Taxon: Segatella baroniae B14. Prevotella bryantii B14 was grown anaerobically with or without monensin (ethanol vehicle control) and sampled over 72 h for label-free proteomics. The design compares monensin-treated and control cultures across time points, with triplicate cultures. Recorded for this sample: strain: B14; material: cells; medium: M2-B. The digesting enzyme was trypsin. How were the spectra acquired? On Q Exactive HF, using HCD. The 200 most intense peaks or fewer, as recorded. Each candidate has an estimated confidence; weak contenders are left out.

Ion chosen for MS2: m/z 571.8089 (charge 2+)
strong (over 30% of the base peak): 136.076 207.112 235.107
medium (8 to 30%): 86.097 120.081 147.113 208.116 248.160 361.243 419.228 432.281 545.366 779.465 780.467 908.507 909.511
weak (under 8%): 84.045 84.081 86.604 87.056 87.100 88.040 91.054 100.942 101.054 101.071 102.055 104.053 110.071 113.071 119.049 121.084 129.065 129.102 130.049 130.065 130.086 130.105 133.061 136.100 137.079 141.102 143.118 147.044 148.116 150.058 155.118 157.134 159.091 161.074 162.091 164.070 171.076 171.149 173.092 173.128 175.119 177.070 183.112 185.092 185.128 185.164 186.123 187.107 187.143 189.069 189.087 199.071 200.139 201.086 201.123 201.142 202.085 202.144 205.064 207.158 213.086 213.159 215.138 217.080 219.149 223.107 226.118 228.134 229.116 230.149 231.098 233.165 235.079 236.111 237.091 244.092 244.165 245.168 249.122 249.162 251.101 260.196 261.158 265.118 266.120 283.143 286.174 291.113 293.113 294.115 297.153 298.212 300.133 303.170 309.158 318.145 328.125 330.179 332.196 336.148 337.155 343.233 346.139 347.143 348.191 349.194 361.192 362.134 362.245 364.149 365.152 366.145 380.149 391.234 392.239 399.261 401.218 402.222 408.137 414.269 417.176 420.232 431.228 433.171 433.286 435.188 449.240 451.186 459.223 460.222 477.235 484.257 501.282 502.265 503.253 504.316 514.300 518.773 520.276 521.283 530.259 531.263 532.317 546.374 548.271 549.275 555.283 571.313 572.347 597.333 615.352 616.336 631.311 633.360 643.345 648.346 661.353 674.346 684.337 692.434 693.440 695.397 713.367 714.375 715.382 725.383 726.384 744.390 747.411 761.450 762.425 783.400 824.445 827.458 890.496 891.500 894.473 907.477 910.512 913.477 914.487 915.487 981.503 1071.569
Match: AYESFIALTK (confident)
Formula: C54H83N11O16
Backbone bonds with an ion: 9 of 9
From protein: Tetratricopeptide repeat domain protein (PBR_2596, D8DYV1)
Position in protein: 352-361
Peak labels:
147.11,y1
248.16,y2
361.24,y3
432.28,y4
545.37,y5
692.43,y6
779.47,y7
908.51,y8
1071.57,y9
235.11,b2
364.15,b3
451.19,b4
129.10,y1-H2O
130.09,y1-NH3
230.15,y2-H2O
343.23,y3-H2O
414.27,y4-H2O
761.45,y7-H2O
890.50,y8-H2O
346.14,b3-H2O
433.17,b4-H2O
207.11,a2
157.13,internal IA-CO
185.13,internal IA
187.14,internal LT-CO
189.09,internal ES-CO
199.07,internal ES-H2O
215.14,internal LT
217.08,internal ES
233.17,internal FI-CO
261.16,internal FI
265.12,internal YE-CO
286.17,internal ALT
293.11,internal YE
298.21,internal IAL
330.18,internal SFI-H2O
332.20,internal FIA
348.19,internal SFI
399.26,internal IALT
419.23,internal SFIA
477.24,internal ESFI
84.05,imm(E-H2O)
84.08,imm(K-NH3)
86.10,imm(L/I)
102.06,imm(E)
120.08,imm(F)
136.08,imm(Y)
87.10,imm(L/I) iso1
121.08,imm(F) iso1
137.08,imm(Y) iso1
148.12,y1 iso1
208.12,a2 iso1
236.11,b2 iso1
249.16,y2 iso1
266.12,internal YE-CO iso1
294.12,internal YE iso1
347.14,b3-H2O iso1
349.19,internal SFI iso1
362.25,y3 iso1
365.15,b3 iso1
420.23,internal SFIA iso1
433.29,y4 iso1
546.37,y5 iso1
693.44,y6 iso1
780.47,y7 iso1
891.50,y8-H2O iso1
909.51,y8 iso1
910.51,y8 iso2